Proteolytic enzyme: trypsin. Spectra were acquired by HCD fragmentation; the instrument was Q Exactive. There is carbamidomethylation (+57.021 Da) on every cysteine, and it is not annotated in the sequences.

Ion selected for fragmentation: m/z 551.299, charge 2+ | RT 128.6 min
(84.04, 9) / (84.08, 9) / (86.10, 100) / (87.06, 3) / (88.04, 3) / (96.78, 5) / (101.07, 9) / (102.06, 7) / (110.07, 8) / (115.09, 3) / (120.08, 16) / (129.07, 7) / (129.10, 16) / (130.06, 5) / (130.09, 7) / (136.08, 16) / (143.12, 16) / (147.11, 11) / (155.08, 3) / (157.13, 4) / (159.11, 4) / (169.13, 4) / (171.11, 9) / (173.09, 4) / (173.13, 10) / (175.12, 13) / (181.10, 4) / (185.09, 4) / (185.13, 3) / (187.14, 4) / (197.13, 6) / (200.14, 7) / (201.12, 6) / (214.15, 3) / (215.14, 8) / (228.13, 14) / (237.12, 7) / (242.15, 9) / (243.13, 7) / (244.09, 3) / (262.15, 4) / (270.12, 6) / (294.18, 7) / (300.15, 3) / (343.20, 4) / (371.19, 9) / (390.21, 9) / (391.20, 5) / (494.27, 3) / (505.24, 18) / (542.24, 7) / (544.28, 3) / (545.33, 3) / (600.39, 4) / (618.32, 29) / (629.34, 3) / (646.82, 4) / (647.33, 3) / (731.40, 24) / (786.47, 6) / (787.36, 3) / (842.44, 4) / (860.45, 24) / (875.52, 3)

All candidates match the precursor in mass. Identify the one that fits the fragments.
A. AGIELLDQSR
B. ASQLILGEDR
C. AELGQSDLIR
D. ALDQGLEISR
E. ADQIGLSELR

Answer: A (AGIELLDQSR). Tally of matched b and y ions: 10 for A, 1 for B, 3 for C, 4 for D and 1 for E.

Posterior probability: 99%
Ion assignments:
| m/z | ion |
|---|---|
| 86.10 | imm. L/I |
| 618.32 | y5+ |
| 860.45 | y7+ |
| 731.40 | y6+ |
| 505.24 | y4+ |
| 143.12 | internal GI-CO |
| 175.12 | y1+ |
| 171.11 | internal GI |
| 242.15 | b3+ |
| 84.04 | imm. E-H2O |
| 390.21 | y3+ |
| 101.07 | a2+ |
| 371.19 | b4+ |
| 215.14 | internal IE-CO |
| 102.06 | imm. E |
| 243.13 | internal IE |
| 129.07 | b2+ |
| 842.44 | y7-H2O+ |
| 343.20 | a4+ |
| 262.15 | y2+ |
| 88.04 | imm. D |
| 244.09 | internal DQ |
| 300.15 | internal GIE |
| 214.15 | a3+ |